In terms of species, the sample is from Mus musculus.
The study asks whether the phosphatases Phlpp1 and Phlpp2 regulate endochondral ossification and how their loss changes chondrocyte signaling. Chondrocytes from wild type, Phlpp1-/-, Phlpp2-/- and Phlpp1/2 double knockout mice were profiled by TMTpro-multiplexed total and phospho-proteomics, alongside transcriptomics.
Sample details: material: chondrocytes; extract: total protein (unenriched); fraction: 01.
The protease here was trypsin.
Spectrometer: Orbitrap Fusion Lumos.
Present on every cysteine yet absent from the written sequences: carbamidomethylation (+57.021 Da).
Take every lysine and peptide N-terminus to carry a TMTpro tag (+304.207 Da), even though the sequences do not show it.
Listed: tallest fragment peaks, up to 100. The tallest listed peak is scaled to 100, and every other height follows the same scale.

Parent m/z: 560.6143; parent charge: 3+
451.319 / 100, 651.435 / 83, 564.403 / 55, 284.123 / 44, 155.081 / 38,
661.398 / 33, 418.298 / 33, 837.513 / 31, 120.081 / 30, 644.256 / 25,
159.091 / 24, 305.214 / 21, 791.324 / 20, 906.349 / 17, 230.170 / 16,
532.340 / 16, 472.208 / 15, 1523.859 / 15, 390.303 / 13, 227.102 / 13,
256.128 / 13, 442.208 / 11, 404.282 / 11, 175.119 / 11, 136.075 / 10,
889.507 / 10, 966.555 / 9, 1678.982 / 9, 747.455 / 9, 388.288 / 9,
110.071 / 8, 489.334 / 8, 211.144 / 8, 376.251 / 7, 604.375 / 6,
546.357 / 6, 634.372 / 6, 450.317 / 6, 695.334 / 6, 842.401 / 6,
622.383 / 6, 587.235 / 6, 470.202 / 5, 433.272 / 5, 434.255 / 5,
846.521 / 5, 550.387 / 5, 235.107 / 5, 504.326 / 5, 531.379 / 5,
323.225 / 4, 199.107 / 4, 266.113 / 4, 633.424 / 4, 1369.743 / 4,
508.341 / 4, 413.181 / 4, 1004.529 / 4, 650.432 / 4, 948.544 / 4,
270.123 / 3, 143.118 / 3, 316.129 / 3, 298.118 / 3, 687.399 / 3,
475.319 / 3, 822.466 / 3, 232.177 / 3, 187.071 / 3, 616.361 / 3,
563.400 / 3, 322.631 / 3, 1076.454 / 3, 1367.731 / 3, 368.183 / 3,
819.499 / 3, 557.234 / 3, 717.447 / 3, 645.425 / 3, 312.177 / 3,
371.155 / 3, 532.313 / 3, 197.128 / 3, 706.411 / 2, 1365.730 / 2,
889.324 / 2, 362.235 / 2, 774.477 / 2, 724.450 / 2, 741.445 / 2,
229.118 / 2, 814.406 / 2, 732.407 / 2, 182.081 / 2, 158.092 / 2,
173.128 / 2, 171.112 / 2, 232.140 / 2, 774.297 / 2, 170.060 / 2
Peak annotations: y1 175.119, y2 312.177, y3 472.208, y4 587.235, y5 644.256, y5(2+) 322.631, y6 791.324, y7 906.349, y9 1076.454, b1 418.298, b2 604.375, b3 661.398, b4 774.477, b5 889.507, y1-17 158.092, y6-17 774.297, y7-17 889.324, a1 390.303, immonium H 110.071, immonium F 120.081, immonium W 159.091, cleaved tag 305.214
Best candidate: IWGLDFGDCHR
Conf.: confident
Elemental formula: C69[13C]7H111N19[15N]2O20S
Mass error: +0.0 ppm
Share of listed intensity explained: 29%
Bonds covered: 10 of 10
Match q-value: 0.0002
From protein: WD repeat-containing protein 3 (Wdr3, Q8BHB4)
Organism: Mus musculus
Neutral mass: 1678.821 Da
Residues whose order the peaks leave open: none